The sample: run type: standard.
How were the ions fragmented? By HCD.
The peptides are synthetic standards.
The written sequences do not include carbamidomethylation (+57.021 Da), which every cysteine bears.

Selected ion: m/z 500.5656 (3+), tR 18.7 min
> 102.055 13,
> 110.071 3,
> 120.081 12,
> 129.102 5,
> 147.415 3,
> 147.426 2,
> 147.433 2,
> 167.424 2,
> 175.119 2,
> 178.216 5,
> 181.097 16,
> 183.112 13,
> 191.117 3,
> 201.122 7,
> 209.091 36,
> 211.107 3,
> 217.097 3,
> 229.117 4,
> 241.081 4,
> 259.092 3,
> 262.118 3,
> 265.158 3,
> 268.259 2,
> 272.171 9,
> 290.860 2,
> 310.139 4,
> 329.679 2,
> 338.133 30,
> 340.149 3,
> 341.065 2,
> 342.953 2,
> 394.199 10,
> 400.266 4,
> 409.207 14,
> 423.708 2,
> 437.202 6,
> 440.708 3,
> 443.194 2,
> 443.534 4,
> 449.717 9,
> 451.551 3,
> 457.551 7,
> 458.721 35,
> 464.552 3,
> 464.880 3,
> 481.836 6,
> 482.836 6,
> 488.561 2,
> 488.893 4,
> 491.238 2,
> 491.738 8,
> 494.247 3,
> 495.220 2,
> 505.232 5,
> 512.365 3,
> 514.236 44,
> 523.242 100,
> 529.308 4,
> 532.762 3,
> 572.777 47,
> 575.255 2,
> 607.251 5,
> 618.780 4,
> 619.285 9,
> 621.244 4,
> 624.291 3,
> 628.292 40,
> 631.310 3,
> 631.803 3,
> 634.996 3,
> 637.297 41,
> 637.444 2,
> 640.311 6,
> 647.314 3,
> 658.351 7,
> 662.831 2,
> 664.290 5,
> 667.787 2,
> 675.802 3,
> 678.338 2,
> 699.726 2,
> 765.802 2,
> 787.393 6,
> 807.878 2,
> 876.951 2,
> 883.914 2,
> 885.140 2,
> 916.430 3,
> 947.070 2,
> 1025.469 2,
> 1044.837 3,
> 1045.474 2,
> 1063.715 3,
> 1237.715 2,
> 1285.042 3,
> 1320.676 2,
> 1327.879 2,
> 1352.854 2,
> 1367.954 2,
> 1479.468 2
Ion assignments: 102.055 = a1, 175.119 = y1, 201.122 = int(EV-CO), 209.091 = b2-H2O, 211.107 = int(EV-H2O), 229.117 = int(EV), 241.081 = int(EE-H2O), 259.092 = int(EE), 265.158 = y4++, 272.171 = y2, 329.679 = y5++, 338.133 = b3-H2O, 394.199 = y6++, 400.266 = y3, 437.202 = b4-H2O, 449.717 = y7-H2O++, 457.551 = y11+++, 458.721 = y7++, 514.236 = y8-H2O++, 523.242 = y8++, 529.308 = y4, 572.777 = y9++, 628.292 = y10-H2O++, 637.297 = y10++, 658.351 = y5, 787.393 = y6, 916.430 = y7, 1045.474 = y8
Suggested sequence: EPEVEEEEEKPR
Match probability: 99%
Modifications: none
Formula: C62H98N16O27
Calculated mass: 1498.6787 Da